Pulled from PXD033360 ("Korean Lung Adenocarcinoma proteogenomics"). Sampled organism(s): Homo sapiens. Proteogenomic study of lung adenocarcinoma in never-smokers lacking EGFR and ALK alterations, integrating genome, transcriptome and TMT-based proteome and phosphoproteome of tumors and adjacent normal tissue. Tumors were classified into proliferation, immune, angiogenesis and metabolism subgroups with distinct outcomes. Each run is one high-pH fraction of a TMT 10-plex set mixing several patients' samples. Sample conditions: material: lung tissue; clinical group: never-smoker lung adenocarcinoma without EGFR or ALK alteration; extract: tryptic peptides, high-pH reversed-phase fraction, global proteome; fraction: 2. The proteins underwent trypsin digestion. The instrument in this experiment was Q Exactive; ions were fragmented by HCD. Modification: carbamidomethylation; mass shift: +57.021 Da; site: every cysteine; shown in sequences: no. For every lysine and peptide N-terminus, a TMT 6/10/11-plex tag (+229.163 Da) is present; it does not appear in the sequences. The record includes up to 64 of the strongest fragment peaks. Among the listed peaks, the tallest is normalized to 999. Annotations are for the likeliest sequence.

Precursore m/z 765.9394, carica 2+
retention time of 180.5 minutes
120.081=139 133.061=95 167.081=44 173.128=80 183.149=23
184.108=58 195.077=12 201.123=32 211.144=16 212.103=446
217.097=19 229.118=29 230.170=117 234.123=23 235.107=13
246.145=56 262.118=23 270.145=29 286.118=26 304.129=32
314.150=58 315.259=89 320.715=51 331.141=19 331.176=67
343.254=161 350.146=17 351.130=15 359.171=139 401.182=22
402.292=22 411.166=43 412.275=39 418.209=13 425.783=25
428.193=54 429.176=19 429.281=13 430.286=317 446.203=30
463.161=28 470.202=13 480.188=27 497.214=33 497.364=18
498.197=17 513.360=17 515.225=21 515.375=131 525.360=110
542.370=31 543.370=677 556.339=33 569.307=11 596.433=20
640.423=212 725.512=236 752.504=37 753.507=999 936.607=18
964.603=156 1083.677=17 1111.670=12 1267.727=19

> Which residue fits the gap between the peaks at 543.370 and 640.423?
The two peaks differ by 97.053; this matches proline (P), residue mass 97.053.

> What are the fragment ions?
- y1, 133.06
- y2, 246.15
- b1, 343.25
- b2, 430.29
- b3, 543.37
- b4, 640.42
- b5, 753.51
- b7, 964.60
- b8, 1111.67
- y2-NH3, 229.12
- b2-H2O, 412.28
- b3-H2O, 525.36
- b10-H2O, 1267.73
- a1, 315.26
- a2, 402.29
- a3, 515.38
- a5, 725.51
- a7, 936.61
- a8, 1083.68
- int SL-CO, 173.13
- int LP-CO, 183.15
- int PN-CO, 184.11
- int SL, 201.12
- int LP, 211.14
- int PN, 212.10
- int FS-H2O, 217.10
- int NF-CO, 234.12
- int FS, 235.11
- int NF, 262.12
- int PNF, 359.17
- int PNFS, 446.20
- int PLPNF, 569.31
- Imm-F, 120.08
- whole tag, 230.17

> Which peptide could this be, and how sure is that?
ISLPLPNFSSLN
Estimated probability: 0.99
Also possible: n/a

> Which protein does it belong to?
Vimentin (VIM, P08670), residues 411 to 422.